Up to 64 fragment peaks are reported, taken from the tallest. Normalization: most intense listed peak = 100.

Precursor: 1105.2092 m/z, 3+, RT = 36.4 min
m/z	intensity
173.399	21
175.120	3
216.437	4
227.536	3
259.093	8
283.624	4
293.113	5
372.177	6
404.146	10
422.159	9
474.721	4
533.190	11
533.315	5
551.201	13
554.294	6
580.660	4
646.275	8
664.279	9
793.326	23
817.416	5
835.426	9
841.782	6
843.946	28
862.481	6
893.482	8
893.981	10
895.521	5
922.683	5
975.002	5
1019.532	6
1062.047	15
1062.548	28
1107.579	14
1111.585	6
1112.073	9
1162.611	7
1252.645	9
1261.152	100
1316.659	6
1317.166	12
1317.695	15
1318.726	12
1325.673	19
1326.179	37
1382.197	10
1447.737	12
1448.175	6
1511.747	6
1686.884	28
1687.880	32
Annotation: 175.120: y1 +R | 1107.579: y9 | 554.294: y9 2+ | 1317.695: y11 +PI | 1686.884: y15 | 843.946: y15 2+ | 893.482: y16 2+ +V | 975.002: y17 2+ +Y | 1062.047: y19 2+ +SS | 1111.585: y20 2+ +V | 1261.152: y23 2+ +PTT | 1325.673: y24 2+ +E | 1382.197: y25 2+ +L | 293.113: b2 +EY | 422.159: b3 +E | 551.201: b4 +E | 664.279: b5 +L | 793.326: b6 +E | 835.426: y15-NH3 2+ | 1252.645: y23-NH3 2+ | 1316.659: y24-H2O 2+ | 1317.166: y24-NH3 2+ | 404.146: b3-H2O | 533.190: b4-H2O | 646.275: b5-H2O | 259.093: internal EE | 372.177: internal EEL | 893.981: y16 2+ isotope | 1062.548: y19 2+ isotope | 1326.179: y24 2+ isotope | 1687.880: y15 isotope
Candidate peptides: {"EYEELEPTTVSSYVPSNAPIPDHEVIIER": 0.90}
Calculated mass: 3312.6038 Da | Explained intensity: 79% | Protein's organism: Ferrimicrobium acidiphilum | Stretches of unproven order: E1-Y2, P7-T9, P15-A18, P19-I20, P21-E28

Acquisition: Derived from Ferrimicrobium acidiphilum DSM 19497. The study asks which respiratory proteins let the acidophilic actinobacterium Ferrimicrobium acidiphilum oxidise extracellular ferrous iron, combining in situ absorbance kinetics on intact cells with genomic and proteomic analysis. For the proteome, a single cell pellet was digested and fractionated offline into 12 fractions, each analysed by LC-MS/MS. Sample details: run type: fraction series; strain: DSM 19497; material: cells; fraction: basic reverse phase fraction 08. Enzyme: trypsin. For these measurements the instrument was Orbitrap Fusion and fragmentation was done by HCD.